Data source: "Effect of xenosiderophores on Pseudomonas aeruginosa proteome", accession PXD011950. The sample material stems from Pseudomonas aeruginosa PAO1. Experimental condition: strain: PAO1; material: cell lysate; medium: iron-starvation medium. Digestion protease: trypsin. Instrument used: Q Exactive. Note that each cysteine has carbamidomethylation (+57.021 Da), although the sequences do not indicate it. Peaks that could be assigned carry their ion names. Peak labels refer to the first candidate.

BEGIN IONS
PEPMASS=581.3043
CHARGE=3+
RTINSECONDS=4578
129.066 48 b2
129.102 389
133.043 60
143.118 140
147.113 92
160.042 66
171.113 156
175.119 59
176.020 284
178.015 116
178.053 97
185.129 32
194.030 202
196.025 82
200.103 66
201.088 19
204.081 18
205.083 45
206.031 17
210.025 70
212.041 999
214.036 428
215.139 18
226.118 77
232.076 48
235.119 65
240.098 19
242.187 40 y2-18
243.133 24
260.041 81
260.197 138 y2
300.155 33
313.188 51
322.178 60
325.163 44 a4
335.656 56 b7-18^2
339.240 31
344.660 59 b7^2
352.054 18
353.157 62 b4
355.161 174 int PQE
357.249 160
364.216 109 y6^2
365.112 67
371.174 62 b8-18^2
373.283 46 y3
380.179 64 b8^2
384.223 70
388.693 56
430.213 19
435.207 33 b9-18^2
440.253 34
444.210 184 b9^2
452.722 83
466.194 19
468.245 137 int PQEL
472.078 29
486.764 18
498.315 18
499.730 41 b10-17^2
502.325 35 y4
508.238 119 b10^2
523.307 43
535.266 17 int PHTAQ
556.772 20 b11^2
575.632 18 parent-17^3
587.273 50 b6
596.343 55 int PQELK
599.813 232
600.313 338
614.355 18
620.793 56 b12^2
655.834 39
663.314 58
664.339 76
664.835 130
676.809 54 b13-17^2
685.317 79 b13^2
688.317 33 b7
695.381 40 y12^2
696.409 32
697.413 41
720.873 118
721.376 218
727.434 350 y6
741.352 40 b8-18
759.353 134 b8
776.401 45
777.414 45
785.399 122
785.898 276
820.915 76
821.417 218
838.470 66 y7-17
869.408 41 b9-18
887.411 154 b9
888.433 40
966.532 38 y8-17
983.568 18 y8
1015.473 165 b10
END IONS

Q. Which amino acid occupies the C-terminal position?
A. Leucine or isoleucine, L/I.

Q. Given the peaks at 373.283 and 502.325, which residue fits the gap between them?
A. The gap equals 129.042 and corresponds to glutamate (E), which has a residue mass of 129.043.

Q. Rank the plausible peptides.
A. GASHPHTAQQPQELKI, 99%